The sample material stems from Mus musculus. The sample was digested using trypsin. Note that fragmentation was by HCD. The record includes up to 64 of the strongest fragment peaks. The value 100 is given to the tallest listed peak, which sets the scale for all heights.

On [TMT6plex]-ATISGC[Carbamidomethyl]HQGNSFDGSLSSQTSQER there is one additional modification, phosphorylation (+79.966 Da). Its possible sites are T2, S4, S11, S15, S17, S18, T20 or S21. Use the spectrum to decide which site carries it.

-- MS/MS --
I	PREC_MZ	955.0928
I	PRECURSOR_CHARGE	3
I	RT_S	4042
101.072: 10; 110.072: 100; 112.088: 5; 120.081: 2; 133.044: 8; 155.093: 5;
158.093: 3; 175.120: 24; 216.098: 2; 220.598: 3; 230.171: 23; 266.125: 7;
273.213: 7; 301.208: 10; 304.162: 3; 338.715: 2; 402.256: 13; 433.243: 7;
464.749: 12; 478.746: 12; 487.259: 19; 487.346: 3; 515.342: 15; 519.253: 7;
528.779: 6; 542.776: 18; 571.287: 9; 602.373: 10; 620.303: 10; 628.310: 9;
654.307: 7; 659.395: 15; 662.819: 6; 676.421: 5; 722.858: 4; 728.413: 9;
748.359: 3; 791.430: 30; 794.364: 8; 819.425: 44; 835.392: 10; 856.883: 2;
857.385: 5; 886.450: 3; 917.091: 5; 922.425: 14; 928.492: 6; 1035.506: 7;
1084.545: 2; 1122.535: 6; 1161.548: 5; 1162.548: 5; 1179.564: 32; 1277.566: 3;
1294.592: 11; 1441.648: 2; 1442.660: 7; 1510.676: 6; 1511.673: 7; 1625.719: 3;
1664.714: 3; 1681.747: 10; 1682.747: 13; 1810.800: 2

The modified residue is S11: [TMT6plex]-ATISGC[Carbamidomethyl]HQGNS[Phospho]FDGSLSSQTSQER. With the modification on S11 there is a fit to y10 at 1122.535, y11 at 1179.564 and y12 at 1294.592; with it on S15 there is not. Fits S11, not S17: y9 at 1035.506, y11 at 1179.564 and y12 at 1294.592. On the basis of b8²⁺ at 542.776, b5 at 659.395 and b6 at 819.425, the site that fits is S11, not S4.

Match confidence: 99%
Labelled peaks:
- 175.120: y1
- 304.162: y2
- 519.253: y4
- 620.303: y5
- 748.359: y6
- 835.392: y7
- 922.425: y8
- 1035.506: y9
- 1122.535: y10
- 1179.564: y11
- 1294.592: y12
- 1441.648: y13
- 301.208: b1
- 402.256: b2
- 515.342: b3
- 602.373: b4
- 659.395: b5
- 819.425: b6
- 478.746: b7²⁺
- 1084.545: b8
- 542.776: b8²⁺
- 571.287: b9²⁺
- 628.310: b10²⁺
- 158.093: y1-NH3
- 1161.548: y11-H2O
- 1277.566: y12-NH3
- 1510.676: y14-H3PO4
- 1681.747: y16-H3PO4
- 662.819: b11-H3PO4²⁺
- 273.213: a1
- 487.346: a3
- 791.430: a6
- 216.098: int. SQ
- 266.125: int. HQ
- 101.072: Imm-Q
- 110.072: Imm-H
- 112.088: Imm-R-NH3
- 120.081: Imm-F
- 133.044: Imm-C(cam)
- 230.171: tag ion
- 1162.548: y11-H2O 13C
- 1511.673: y14-H3PO4 13C
- 1682.747: y16-H3PO4 13C